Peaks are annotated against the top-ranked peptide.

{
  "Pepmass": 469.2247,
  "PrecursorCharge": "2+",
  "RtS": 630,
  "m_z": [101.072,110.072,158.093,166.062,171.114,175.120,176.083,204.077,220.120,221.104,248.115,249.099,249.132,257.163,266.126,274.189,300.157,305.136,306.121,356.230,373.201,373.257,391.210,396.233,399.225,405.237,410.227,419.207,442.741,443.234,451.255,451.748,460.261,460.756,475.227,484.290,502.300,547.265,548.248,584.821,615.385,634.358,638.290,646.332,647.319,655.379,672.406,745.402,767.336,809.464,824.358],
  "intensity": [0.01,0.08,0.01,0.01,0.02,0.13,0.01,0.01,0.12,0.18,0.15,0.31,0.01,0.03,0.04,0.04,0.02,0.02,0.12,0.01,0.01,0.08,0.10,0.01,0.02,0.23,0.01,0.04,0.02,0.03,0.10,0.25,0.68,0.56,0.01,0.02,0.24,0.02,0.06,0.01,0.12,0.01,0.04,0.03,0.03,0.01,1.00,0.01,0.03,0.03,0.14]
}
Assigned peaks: 175.120 (y1 +R); 475.227 (y4 +NGE); 638.290 (y5 +Y); 767.336 (y6 +E); 824.358 (y7 +G); 171.114 (b2 +IG); 300.157 (b3 +E); 158.093 (y1-NH3)
Sequence: IGEYNGER
How sure: 90%
Close rivals: -
Matched intensity: 8% | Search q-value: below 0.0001 | Protein's organism: Methanococcus maripaludis | Residues whose order the peaks leave open: N5-E7
Further peaks fit a co-eluting peptide: QHGIEVVR (2+, m/z 469.27): 266.126 (b2); 274.189 (y2); 373.257 (y3); 502.300 (y4); 615.385 (y5); 672.406 (y6); 809.464 (y7)

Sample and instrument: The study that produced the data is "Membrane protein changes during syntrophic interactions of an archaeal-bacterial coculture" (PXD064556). Organisms in this study: Nitratidesulfovibrio vulgaris str. Hildenborough and Methanococcus maripaludis S2. Recorded for this sample: material: whole cells; medium: CCMA medium, anaerobic, 37 °C; time: stationary phase. The proteins underwent trypsin digestion. The mass spectrometer used was Orbitrap Exploris 480, with HCD as the fragmentation method.